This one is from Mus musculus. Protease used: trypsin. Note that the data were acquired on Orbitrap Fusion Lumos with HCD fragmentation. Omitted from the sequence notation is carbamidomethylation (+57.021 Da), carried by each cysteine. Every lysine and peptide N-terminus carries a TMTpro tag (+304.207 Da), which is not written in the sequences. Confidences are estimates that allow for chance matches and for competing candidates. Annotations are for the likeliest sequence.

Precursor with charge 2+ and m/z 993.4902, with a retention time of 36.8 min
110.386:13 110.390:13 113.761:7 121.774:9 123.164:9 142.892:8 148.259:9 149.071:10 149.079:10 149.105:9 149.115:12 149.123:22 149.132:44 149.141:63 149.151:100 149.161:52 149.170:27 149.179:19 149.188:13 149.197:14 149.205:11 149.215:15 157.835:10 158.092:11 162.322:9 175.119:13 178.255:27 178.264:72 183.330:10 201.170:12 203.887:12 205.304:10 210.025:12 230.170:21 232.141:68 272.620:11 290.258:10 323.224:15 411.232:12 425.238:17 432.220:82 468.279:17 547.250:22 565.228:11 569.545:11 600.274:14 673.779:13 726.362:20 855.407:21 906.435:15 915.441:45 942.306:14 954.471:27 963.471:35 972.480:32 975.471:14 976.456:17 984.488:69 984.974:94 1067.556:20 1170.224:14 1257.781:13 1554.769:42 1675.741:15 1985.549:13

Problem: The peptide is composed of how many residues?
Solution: It contains 14 residues.

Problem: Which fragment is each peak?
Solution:
158.092 y1-NH3
175.119 y1
232.141 y2
432.220 y4
468.279 b1
547.250 y5
726.362 b3
855.407 b4
906.435 b13++
954.471 b5
984.488 precursor-H2O++
984.974 precursor-NH3++
1067.556 b6
1554.769 b10

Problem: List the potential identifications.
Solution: YEEEVLSREDAEGR
Reliability: very high, 99%
Could also be: -

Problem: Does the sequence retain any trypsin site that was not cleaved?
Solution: n = 1; after R8.

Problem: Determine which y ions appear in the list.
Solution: y1, y2, y4 and y5.

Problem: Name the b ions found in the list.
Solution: b1, b3, b4, b5, b6, b10 and b13.